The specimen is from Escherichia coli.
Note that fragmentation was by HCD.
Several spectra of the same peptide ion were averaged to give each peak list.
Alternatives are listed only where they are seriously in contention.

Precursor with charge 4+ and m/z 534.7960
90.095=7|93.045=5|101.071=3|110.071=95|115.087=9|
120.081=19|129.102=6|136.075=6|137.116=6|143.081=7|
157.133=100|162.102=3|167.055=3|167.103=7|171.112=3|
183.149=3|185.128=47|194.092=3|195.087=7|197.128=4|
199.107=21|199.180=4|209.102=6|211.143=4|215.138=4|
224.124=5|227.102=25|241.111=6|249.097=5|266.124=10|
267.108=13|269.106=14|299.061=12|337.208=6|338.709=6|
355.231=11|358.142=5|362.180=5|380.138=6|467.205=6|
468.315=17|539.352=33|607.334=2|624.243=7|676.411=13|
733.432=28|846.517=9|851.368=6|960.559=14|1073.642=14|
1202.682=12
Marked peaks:
  355.231 y3
  468.315 y4
  539.352 y5
  676.411 y6
  338.709 y6^2
  733.432 y7
  846.517 y8
  960.559 y9
  1073.642 y10
  1202.682 y11
  185.128 b2
  157.133 a2
  115.087 internal-AA-CO
  143.081 internal-AA
  171.112 internal-IG
  183.149 internal-IP-CO
  195.087 internal-GH
  199.107 internal-PE-CO
  209.102 internal-HA
  211.143 internal-IP
  227.102 internal-PE
  241.111 internal-MH-CO
  249.097 internal-HE-H2O
  266.124 internal-GHA
  267.108 internal-HE
  269.106 internal-MH
  358.142 internal-PEM
  624.243 internal-PEMHE
  110.071 Imm-H
Putative IDs:
* AIAAIPEMHELNIGHAIIGR(+10): high, 99%
Modified residues: a heavy SILAC label on R20 | Chemical formula: C88[13C]6H156N24[15N]4O26S | Calculated monoisotopic mass: 2135.1549 Da | Matched intensity: 81% | Protein match: Pyridoxine 5'-phosphate synthase (pdxJ, P0A794) | Species: Escherichia coli